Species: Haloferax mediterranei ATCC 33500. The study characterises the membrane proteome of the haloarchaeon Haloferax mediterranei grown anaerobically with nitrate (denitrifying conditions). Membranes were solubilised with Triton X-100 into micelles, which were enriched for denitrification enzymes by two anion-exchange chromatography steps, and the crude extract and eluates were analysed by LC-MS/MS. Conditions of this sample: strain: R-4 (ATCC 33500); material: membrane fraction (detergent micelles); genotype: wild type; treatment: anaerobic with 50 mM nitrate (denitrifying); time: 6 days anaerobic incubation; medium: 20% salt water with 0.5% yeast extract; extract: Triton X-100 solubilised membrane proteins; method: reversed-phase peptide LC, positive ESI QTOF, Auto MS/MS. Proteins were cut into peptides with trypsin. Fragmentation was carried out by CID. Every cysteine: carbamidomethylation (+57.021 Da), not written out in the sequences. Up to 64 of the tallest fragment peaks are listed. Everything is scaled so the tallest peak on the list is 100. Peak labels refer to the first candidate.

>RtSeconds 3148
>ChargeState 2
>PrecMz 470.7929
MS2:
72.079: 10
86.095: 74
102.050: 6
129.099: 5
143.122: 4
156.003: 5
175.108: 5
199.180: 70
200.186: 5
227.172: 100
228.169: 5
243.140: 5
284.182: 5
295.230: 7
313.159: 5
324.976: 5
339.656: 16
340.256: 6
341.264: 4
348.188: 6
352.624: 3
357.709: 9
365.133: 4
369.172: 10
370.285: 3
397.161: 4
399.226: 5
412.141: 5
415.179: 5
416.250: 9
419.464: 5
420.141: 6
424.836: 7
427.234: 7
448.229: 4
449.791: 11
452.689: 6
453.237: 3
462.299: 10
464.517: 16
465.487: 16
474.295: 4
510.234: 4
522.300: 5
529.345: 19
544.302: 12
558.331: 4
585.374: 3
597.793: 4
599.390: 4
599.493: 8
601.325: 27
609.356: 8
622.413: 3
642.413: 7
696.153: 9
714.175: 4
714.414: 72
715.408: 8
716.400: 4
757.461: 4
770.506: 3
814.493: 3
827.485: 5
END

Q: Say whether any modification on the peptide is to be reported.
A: No, none.

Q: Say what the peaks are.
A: 348.188 = y4 | 544.302 = y6 +PV | 601.325 = y7 +G | 714.414 = y8 +L | 357.709 = y8++ | 827.485 = y9 +L | 227.172 = b2 +LL | 340.256 = b3 +L | 199.180 = a2 | 72.079 = Imm-V | 86.095 = Imm-L/I

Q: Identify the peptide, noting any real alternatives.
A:
* LLLGPVGSGK: 0.98

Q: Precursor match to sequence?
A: The computed m/z is 470.7949; the error is therefore -4.3 ppm.

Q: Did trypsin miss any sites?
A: No.